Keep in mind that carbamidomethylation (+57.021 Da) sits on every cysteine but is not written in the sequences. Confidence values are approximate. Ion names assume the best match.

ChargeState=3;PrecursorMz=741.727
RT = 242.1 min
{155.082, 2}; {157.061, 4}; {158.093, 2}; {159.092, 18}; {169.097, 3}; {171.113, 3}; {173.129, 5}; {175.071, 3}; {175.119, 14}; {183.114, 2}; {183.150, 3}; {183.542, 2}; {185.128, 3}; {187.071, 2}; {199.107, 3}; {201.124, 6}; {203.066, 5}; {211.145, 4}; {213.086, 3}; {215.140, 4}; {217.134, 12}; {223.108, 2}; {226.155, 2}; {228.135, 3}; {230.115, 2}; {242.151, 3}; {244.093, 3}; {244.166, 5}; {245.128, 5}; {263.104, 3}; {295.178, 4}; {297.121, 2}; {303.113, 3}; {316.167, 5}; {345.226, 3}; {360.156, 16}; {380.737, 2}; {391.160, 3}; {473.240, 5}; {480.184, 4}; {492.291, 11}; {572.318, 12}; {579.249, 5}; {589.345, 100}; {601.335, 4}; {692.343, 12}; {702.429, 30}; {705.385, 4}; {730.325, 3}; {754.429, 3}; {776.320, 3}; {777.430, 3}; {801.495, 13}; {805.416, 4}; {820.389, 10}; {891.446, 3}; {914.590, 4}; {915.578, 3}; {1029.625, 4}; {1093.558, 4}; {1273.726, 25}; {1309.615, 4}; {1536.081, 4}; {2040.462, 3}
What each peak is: y1 +R = 175.119, y3 +AV = 345.226, y4 +F = 492.291, y5 +P = 589.345, y5++ = 295.178, y6 +I = 702.429, y7 +V = 801.495, y8 +L = 914.590, y9 +D = 1029.625, y11 +PF = 1273.726, b2 +SD = 203.066, y1-NH3 = 158.093, y5-NH3 = 572.318, a2 = 175.071, internal GL = 171.113, internal IP-CO = 183.150, internal IP = 211.145, internal PF-CO = 217.134, internal KP = 226.155, internal GLG = 228.135, internal PF = 245.128, internal FD = 263.104, internal MNG = 303.113, internal PFA = 316.167, internal PFD = 360.156, internal PFDL = 473.240
Possible sequences:
  SDMNGLGFKPFDLVIPFAVR (almost certain)
Formula: C104H159N25O27S
Calculated mass: 2222.1558 Da
Matched intensity: 66%
Bonds covered: 10 of 19
Protein match: Filamin-B (FLNB, O75369)
Neutral mass: 2222.159 Da

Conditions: Organism: Homo sapiens. Fragmentation used: HCD.